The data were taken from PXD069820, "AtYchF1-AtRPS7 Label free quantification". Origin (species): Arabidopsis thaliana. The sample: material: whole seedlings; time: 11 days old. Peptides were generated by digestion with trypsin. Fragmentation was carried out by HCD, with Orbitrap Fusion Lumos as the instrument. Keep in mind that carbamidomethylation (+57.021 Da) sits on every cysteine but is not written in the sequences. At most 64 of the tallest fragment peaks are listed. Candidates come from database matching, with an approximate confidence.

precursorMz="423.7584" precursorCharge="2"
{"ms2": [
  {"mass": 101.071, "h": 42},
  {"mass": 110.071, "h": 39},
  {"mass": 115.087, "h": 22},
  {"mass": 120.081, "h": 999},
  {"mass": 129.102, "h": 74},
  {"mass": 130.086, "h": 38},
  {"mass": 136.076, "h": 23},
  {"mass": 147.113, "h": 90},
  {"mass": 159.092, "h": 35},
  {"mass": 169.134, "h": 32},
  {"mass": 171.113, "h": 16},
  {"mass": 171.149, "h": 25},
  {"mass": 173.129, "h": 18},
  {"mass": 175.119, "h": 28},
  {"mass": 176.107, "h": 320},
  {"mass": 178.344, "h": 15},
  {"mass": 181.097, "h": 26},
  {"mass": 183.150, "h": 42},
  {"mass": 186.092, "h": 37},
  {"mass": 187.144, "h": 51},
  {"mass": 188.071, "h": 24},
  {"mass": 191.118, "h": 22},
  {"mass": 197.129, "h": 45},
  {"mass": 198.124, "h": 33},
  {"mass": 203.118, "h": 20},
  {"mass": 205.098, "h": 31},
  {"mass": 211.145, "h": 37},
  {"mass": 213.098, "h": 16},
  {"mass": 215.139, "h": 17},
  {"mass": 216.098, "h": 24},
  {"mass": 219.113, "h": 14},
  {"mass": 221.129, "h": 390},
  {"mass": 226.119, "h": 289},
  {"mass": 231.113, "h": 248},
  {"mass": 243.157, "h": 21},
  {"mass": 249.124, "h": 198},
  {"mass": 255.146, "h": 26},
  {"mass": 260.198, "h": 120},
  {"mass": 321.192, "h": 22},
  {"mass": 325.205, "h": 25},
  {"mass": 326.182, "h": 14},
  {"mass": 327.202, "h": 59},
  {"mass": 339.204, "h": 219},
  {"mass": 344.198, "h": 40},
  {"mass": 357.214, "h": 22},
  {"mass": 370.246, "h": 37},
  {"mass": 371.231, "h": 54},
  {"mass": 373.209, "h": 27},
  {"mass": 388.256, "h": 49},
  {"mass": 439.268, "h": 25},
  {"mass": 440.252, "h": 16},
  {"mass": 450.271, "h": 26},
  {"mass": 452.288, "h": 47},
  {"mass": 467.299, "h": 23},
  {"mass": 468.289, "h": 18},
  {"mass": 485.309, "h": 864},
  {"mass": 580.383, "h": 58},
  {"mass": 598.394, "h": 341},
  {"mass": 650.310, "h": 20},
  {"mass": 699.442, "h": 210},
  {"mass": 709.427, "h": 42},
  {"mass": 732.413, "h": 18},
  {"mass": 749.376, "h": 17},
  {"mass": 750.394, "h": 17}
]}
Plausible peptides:
1) FTLPQLK, probability 99%
Modified residues: none; Monoisotopic mass: 845.5011 Da; Intensity explained: 79%; Cleavages seen: 6 of 6; Neutral mass: 845.502 Da
Annotation: immonium Q (101.071), immonium F (120.081), y1-18 (129.102), y1-17 (130.086), y1 (147.113), int LP-28 (183.150), int TL-28 (187.144), int TL-18 (197.129), int PQ-28 (198.124), int LP (211.145), int TL (215.139), a2 (221.129), int PQ (226.119), b2-18 (231.113), y4^2+ (243.157), b2 (249.124), y2 (260.198), int LPQ (339.204), b3-18 (344.198), y3-18 (370.246), y3-17 (371.231), y3 (388.256), int TLPQ (440.252), int LPQL (452.288), y4-18 (467.299), y4 (485.309), y5 (598.394), y6 (699.442)